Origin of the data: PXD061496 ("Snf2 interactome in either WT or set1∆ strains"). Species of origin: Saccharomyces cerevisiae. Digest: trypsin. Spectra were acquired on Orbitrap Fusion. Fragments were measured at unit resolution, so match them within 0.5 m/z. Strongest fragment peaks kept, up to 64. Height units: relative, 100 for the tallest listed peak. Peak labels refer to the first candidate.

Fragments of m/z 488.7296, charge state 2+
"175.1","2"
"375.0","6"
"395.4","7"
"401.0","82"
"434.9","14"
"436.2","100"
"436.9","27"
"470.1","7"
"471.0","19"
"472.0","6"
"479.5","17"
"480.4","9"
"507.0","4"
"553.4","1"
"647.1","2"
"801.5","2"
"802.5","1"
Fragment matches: 175.1 -> y1 +R | 801.5 -> y8 | 401.0 -> y8^2 | 375.0 -> b4 | 470.1 -> b5-H2O | 479.5 -> prec-H2O^2
Candidates:
* (fo)-M(ox)AGAIENAR 40%
* other 60%
Measured neutral mass: 975.445 Da